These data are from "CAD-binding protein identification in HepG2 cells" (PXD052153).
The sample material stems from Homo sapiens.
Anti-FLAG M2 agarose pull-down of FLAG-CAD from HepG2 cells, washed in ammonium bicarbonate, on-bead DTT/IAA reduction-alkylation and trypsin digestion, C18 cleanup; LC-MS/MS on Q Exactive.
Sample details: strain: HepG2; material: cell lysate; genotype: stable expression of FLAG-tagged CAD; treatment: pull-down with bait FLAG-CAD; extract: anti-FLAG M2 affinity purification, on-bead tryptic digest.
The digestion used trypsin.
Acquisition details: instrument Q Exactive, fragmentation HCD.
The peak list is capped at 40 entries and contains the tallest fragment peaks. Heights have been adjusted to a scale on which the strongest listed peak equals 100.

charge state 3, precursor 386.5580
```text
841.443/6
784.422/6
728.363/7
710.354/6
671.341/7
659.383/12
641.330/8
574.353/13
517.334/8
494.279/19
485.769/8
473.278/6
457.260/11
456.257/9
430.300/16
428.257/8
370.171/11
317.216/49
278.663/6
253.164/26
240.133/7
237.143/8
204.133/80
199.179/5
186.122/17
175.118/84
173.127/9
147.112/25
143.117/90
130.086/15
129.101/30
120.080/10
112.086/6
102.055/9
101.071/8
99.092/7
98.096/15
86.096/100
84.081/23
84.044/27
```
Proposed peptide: [Carbamidomethyl]-LREQGSLLGK (confidence 0.75); else LRE[Carbamidomethyl]QGSLLGK (confidence 0.10)
Source protein: Multifunctional protein CAD (CAD, P27708)
Measured neutral mass: 1156.652 Da
Fragment matches for the first candidate: 84.044 is Imm-E-H2O, 84.081 is Imm-K-NH3, 86.096 is Imm-L/I, 101.071 is Imm-Q, 102.055 is Imm-E, 112.086 is Imm-R-NH3, 129.101 is y1-H2O, 130.086 is y1-NH3, 143.117 is a1, 147.112 is y1, 186.122 is y2-H2O, 204.133 is y2, 317.216 is y3, 428.257 is a3, 430.300 is y4, 456.257 is b3, 485.769 is y9-NH3++, 494.279 is y9++, 517.334 is y5, 574.353 is y6, 641.330 is b5, 710.354 is b6-H2O, 728.363 is b6, 841.443 is b7